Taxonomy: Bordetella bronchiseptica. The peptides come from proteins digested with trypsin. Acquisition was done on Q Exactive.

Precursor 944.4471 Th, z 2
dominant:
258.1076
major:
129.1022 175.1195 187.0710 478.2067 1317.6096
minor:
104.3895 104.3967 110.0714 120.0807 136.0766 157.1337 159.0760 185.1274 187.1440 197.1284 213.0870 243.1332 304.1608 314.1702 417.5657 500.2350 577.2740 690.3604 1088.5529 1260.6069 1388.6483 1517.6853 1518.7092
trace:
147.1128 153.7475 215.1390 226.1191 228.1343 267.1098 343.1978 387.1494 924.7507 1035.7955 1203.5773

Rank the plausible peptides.
DAALEAGGDGNNILVC[Propionamide]ER 0.90

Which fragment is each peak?
b3 at 258.1076; y3 at 478.2067; y12 at 1317.6096; b2 at 187.0710; y1 at 175.1195; y13 at 1388.6483; y9 at 1088.5529; y4 at 577.2740; y5 at 690.3604; int(LE) at 243.1332; a2 at 159.0760; y14 at 1517.6853; int(AL) at 185.1274; y11 at 1260.6069; y2 at 304.1608; int(AL-CO) at 157.1337; int(ALE) at 314.1702; b5 at 500.2350; int(NI) at 228.1343; y10 at 1203.5773; int(LE-CO) at 215.1390

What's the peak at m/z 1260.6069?
The peak at m/z 1260.6069 is y11: the last 11 residues (GDGNNILVCER), charge 1+.

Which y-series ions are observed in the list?
y1, y2, y3, y4, y5, y9, y10, y11, y12, y13 and y14.

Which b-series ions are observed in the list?
b2, b3 and b5.